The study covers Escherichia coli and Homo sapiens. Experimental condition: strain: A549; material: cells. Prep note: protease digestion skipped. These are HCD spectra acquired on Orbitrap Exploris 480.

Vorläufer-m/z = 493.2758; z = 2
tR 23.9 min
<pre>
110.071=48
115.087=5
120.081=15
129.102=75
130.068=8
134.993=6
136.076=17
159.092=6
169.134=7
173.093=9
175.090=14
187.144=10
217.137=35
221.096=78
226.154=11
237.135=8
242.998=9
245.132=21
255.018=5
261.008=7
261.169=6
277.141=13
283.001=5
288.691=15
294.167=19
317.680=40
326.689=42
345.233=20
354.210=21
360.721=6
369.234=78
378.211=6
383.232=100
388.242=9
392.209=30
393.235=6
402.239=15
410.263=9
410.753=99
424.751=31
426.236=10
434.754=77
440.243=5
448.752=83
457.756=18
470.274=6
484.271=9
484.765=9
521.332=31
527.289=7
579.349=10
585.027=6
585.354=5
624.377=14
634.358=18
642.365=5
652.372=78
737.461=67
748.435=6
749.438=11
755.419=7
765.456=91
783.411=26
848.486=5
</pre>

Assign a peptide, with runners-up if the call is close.
HRVKMIMA
ID confidence: 0.99

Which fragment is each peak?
{"383.232": "b6(2+)", "765.456": "b6", "448.752": "b7(2+)", "221.096": "y2", "652.372": "b5", "737.461": "a6", "110.071": "immonium H", "326.689": "b5(2+)", "217.137": "internal MI-28", "521.332": "b4", "424.751": "y7(2+)", "245.132": "internal MI", "294.167": "b2", "634.358": "b5-18", "624.377": "a5", "277.141": "b2-17", "484.765": "parent-17(2+)", "484.271": "parent-18(2+)", "261.169": "b4(2+)", "748.435": "b6-17", "393.235": "b3", "848.486": "y7", "440.243": "b7-17(2+)"}

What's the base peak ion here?
The ion b6(2+) accounts for m/z 383.232: the first 6 residues (HRVKMI), charge 2+.

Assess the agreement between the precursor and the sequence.
Computed m/z 493.2753, giving +0.9 ppm error.

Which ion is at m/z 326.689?
The signal at m/z 326.689 corresponds to b5(2+), namely the first 5 residues (HRVKM), charge 2+.

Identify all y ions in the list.
y2 and y7.